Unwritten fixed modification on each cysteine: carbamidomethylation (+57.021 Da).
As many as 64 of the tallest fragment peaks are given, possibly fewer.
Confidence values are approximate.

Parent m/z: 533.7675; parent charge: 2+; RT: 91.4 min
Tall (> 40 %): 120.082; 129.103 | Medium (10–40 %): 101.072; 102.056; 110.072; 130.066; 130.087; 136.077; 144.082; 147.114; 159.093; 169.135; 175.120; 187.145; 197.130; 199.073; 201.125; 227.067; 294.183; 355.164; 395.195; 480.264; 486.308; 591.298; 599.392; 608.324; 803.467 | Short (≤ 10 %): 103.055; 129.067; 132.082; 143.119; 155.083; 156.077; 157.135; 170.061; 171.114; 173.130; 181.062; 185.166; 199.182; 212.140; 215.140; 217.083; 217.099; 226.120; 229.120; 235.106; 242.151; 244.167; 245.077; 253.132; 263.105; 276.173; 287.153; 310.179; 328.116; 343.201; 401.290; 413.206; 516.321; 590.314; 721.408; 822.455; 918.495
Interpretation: EDTIQWFK
ID confidence: almost certain, 99%
Monoisotopic mass: 1065.5131 Da | Precursor error: +6.9 ppm | Intensity explained: 49% | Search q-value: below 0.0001 | Protein match: Large ribosomal subunit protein uL5 (RPL11, A0A1D8PHW1) | Position in protein: 157-164 | Organism: Candida albicans | Measured neutral mass: 1065.520 Da | Stretches of unproven order: E1-D2
Annotation:
y1 147.11
y2 294.18
y3 480.26
y4 608.32
y5 721.41
y6 822.46
b2 245.08
y1-H2O 129.10
y1-NH3 130.09
y2-H2O 276.17
y4-H2O 590.31
y4-NH3 591.30
b2-H2O 227.07
b3-H2O 328.12
a1 102.06
a2 217.08
internal TIQ 343.20
imm. Q 101.07
imm. F 120.08
imm. W 159.09
Further peaks fit a co-eluting peptide: FDSSLDLIR [z=2] - y1 175.12, b2 263.11, y3 401.29, y4 516.32, y7 803.47, y8 918.50

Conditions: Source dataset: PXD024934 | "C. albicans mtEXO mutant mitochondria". Taxonomy: Candida albicans. The sample: material: isolated mitochondria; extract: FASP trypsin digest. The sample was digested using trypsin. The instrument in this experiment was LTQ Orbitrap Elite; ions were fragmented by HCD.